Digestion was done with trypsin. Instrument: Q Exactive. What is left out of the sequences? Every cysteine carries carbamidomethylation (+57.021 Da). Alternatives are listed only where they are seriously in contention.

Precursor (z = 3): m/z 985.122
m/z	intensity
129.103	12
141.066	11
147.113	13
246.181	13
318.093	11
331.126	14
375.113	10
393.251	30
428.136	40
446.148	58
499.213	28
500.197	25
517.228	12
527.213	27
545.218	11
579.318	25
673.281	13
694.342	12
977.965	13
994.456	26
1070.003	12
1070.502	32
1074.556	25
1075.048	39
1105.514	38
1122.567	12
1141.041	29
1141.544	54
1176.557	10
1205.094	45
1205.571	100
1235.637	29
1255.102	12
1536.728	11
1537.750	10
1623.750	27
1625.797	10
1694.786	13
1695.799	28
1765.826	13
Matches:
#1 AGSDDVGAAAANSTAASGEDLKNWDADFVK	near certain, 99%
Modified residues: none
Explained intensity: 60%
Bonds covered: 19 of 29
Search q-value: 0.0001
Precursor neutral mass: 2952.344 Da
Fragment assignments: {"446.15": "b5", "1141.54": "y22^2 13C", "428.14": "b5-H2O", "1105.51": "y21^2", "393.25": "y3", "1235.64": "y10", "1141.04": "y22^2", "1623.75": "y14", "527.21": "b6-H2O", "994.46": "y8", "579.32": "y5", "331.13": "b4", "673.28": "b8", "1694.79": "y15", "1765.83": "y16", "246.18": "y2", "147.11": "y1", "694.34": "y6", "1122.57": "y9", "1070.00": "y20^2", "129.10": "y1-H2O", "517.23": "a6", "545.22": "b6", "1536.73": "y13", "318.09": "int. SDD", "1176.56": "y23^2", "375.11": "int. GSDD"}